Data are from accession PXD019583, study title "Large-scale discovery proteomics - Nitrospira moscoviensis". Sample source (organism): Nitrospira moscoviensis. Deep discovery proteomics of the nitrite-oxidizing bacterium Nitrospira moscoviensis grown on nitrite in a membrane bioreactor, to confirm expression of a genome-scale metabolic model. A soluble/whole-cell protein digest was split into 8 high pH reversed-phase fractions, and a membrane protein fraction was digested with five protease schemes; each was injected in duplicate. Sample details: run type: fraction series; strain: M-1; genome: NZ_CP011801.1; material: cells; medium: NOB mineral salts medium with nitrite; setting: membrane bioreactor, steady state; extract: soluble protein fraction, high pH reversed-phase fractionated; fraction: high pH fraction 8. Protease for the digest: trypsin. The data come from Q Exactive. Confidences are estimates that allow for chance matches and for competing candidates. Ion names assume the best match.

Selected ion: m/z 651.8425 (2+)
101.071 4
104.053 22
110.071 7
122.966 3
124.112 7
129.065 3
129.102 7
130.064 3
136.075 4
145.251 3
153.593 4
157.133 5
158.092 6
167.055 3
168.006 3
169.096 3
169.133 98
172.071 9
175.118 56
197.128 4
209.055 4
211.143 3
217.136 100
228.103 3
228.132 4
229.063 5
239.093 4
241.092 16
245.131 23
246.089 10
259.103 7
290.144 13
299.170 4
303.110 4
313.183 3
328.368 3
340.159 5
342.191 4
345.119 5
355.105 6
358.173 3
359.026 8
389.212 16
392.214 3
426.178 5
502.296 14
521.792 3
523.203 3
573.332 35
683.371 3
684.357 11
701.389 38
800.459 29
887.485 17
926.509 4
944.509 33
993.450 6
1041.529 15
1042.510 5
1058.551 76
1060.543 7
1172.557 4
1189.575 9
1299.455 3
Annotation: 175.118 -> y1; 290.144 -> y2; 389.212 -> y3; 502.296 -> y4; 573.332 -> y5; 701.389 -> y6; 800.459 -> y7; 887.485 -> y8; 944.509 -> y9; 1058.551 -> y10; 245.131 -> b2; 158.092 -> y1-17; 684.357 -> y6-17; 342.191 -> y6-18^2; 392.214 -> y7-17^2; 1041.529 -> y10-17; 1172.557 -> y11-17; 217.136 -> a2; 172.071 -> internal NG; 228.132 -> internal VQ; 241.092 -> internal NGS-18; 246.089 -> internal MN; 259.103 -> internal NGS; 299.170 -> internal VQA; 303.110 -> internal MNG; 313.183 -> internal QAL; 358.173 -> internal NGSV; 101.071 -> imm. Q; 104.053 -> imm. M
Candidate: IMNGSVQALVDR
ID confidence: 99%
Error: -4.4 ppm | Share of listed intensity explained: 70% | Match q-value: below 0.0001 | Source protein: NADH-quinone oxidoreductase, membrane subunit M (nuoM, A0A0K2G6M5) | Species: Nitrospira moscoviensis | Measured neutral mass: 1301.670 Da | Order not shown by the fragments: I1-M2